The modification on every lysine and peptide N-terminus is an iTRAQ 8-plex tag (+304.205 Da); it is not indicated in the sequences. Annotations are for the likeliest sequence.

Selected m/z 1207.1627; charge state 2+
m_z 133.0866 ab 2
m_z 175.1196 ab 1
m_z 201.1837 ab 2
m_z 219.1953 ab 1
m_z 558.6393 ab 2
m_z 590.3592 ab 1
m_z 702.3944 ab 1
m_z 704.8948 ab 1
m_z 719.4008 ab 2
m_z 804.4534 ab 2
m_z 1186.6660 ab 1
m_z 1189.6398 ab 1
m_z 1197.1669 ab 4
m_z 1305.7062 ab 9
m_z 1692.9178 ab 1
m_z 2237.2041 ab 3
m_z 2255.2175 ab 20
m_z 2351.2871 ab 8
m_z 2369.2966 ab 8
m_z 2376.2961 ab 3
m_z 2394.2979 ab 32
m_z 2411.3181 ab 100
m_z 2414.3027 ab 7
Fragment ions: 175.1196 y1 +R; 1692.9178 y17; 590.3592 b2 +RE; 719.4008 b3 +E; 2237.2041 b19; 1197.1669 precursor-H2O^2+; 2411.3181 precursor
Peptide call: REEAPSLRPAPPPISGGGYR via the M+2 peak
Probability: 60%
Neutral mass: 2412.311 Da (M+2 peak)

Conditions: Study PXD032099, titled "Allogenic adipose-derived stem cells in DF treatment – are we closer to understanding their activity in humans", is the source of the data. Species of origin: Homo sapiens. Proteins were digested with trypsin. Instrument: Q Exactive. Charge deconvolution was applied to those fragments whose charge was readable.